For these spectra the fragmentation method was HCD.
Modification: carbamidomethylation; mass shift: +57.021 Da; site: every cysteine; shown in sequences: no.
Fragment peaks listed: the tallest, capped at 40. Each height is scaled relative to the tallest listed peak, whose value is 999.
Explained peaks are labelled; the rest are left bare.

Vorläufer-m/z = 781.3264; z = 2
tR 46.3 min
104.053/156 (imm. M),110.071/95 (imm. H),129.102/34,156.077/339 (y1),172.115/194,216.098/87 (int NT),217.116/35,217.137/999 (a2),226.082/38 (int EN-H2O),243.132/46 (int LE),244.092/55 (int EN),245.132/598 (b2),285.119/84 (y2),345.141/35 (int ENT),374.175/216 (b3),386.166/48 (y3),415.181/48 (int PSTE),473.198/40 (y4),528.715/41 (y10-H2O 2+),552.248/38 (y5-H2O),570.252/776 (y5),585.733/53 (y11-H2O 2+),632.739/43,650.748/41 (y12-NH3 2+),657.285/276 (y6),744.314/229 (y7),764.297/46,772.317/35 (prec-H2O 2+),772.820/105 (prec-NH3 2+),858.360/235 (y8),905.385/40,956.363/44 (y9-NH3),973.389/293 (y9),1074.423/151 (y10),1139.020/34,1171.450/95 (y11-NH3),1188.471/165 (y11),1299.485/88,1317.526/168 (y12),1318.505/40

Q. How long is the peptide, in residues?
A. 14 residues in total.

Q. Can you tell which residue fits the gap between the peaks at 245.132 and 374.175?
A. For a gap of 129.043, the match is glutamate (E), with residue mass 129.043.

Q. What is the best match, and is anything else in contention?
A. MLENTDNSSPSTEH
Confidence: 99%

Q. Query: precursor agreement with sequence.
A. The computed m/z is 781.3254; the error is therefore +1.3 ppm.

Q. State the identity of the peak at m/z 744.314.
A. m/z 744.314, ion y7, the last 7 residues (SSPSTEH), charge 1+.

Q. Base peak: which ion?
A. That's a2 at m/z 217.137, in other words the first 2 residues (ML), charge 1+, minus CO.

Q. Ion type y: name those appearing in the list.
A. y1, y2, y3, y4, y5, y6, y7, y8, y9, y10, y11 and y12.